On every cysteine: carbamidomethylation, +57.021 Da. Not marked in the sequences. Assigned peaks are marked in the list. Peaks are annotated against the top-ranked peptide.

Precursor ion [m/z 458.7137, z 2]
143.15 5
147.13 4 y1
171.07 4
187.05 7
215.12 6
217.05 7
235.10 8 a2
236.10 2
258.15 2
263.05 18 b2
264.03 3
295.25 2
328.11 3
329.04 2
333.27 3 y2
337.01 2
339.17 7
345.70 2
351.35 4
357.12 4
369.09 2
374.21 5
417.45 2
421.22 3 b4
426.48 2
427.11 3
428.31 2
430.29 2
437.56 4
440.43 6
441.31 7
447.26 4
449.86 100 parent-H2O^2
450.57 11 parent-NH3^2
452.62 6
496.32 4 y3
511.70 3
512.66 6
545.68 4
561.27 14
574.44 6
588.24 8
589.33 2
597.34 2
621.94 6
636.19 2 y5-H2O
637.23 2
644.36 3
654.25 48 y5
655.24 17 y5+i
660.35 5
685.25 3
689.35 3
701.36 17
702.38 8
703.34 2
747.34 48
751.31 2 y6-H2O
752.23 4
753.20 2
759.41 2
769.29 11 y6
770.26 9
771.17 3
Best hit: FDGTYWK (confidence 99%)
Modified residues: none; Monoisotopic mass: 915.4127 Da; Matched intensity: 46%; From protein: threonine synthase (KP509_39G005500, A0A8T2PY73); Protein positions: 154-160; Protein's organism: Ceratopteris richardii; Neutral mass: 915.413 Da; Order not shown by the fragments: G3-T4

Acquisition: This one is from Ceratopteris richardii. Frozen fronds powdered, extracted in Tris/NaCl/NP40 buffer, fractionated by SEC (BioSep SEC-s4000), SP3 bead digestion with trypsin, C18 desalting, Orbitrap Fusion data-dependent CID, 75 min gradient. The sample: run type: fraction series; material: frond extract; extract: native extract, size exclusion chromatography. The protein sample was treated with trypsin for digestion. These spectra were measured on Orbitrap Fusion. Fragment m/z values are accurate only to about 0.5.